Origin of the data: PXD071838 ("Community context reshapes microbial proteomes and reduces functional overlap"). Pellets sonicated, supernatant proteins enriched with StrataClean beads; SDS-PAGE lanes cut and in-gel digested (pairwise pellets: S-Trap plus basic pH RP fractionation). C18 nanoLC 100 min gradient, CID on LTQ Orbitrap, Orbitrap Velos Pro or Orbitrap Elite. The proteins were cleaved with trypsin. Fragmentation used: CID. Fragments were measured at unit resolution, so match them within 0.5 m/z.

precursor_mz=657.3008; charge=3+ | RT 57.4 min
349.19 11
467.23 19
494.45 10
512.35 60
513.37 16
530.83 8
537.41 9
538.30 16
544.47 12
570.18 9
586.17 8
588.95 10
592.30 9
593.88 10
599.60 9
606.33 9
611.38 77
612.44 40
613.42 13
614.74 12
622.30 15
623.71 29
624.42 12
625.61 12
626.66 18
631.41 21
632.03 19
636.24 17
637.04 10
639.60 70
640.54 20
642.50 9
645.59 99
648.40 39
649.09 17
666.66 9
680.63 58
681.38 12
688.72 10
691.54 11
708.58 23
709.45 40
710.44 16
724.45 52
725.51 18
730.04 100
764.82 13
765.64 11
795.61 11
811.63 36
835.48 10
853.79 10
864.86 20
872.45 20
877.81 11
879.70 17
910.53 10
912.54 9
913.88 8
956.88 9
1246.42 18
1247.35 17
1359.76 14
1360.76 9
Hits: {"YTTEDVSTYDAIVYDSK": "99%"}
Mods: none
Formula: C87H128N18O34
Mass error: -1.8 ppm
Matched intensity: 47%
Cleavages seen: 10 of 16
Protein: ABC-2 type transport system permease protein (SAMN02745229_01064, A0A1M5WLI4)
Protein positions: 352-368
Taxon: Butyrivibrio fibrisolvens
Measured neutral mass: 1968.881 Da
Order not shown by the fragments: Y1-T2, T3-V6, S7-T8, D15-S16
Assignments:
349.19 11 y3
467.23 19 a4
494.45 10 ?
512.35 60 y4
513.37 16 y4 13C
530.83 8 b9^2
537.41 9 y9^2
538.30 16 ?
544.47 12 ?
570.18 9 ?
586.17 8 ?
588.95 10 ?
592.30 9 b5-18
593.88 10 ?
599.60 9 ?
606.33 9 ?
611.38 77 y5
612.44 40 y5 13C
613.42 13 ?
614.74 12 ?
622.30 15 ?
623.71 29 ?
624.42 12 ?
625.61 12 ?
626.66 18 ?
631.41 21 y11^2
632.03 19 ?
636.24 17 ?
637.04 10 ?
639.60 70 ?
640.54 20 ?
642.50 9 ?
645.59 99 ?
648.40 39 ?
649.09 17 ?
666.66 9 ?
680.63 58 b12^2
681.38 12 ?
688.72 10 ?
691.54 11 ?
708.58 23 ?
709.45 40 b6
710.44 16 b6 13C
724.45 52 y6
725.51 18 y6 13C
730.04 100 b13^2
764.82 13 ?
765.64 11 ?
795.61 11 y7
811.63 36 b14^2
835.48 10 ?
853.79 10 y15^2
864.86 20 ?
872.45 20 ?
877.81 11 ?
879.70 17 ?
910.53 10 y8
912.54 9 b16^2
913.88 8 ?
956.88 9 ?
1246.42 18 ?
1247.35 17 ?
1359.76 14 b12
1360.76 9 ?